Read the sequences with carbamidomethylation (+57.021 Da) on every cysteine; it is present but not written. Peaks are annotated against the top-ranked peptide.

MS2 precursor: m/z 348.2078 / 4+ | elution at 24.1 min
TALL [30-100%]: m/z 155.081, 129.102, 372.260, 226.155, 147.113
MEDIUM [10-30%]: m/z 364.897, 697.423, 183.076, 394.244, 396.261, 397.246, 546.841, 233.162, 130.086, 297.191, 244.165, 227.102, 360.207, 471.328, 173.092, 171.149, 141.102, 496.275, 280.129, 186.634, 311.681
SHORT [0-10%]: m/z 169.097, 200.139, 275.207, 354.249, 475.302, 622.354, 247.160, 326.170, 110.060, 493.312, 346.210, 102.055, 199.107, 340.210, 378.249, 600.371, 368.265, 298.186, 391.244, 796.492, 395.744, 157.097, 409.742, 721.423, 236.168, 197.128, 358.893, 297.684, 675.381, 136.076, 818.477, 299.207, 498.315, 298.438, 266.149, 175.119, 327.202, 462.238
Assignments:
y1 +K 147.11
y2 +K 275.21
y3 +P 372.26
y3 2+ 186.63
y4 +V 471.33
y4 2+ 236.17
y5 +E 600.37
y6 +P 697.42
y7 +V 796.49
y9 2+ +AK 498.32
y10 2+ +P 546.84
y10 3+ 364.90
y11 3+ +P 397.25
y11 4+ 298.19
b12 2+ 622.35
y1-H2O 129.10
y1-NH3 130.09
y3-H2O 354.25
y6-H2O 2+ 340.21
b2-H2O 183.08
b3-H2O 280.13
b7-H2O 675.38
a1 102.06
a2 173.09
APP internal 266.15
PAK internal 297.19
AKV internal 299.21
VPE internal 326.17
PPAK internal 394.24
PAKV internal 396.26
PPAKV internal 493.31
y11 4+ isotope 298.44
Best candidate: EAPPAKVPEVPKK
Estimated probability: 0.99
PTMs: none; Molecular formula: C64H108N16O18; Neutral mass: 1388.802 Da

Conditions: Sample: Homo sapiens. Recorded for this sample: method: strong cation exchange fractionation; extract: strong cation exchange peptide fraction; fraction: SCX fraction 4. The enzyme used for digestion was trypsin. Fragmented using HCD.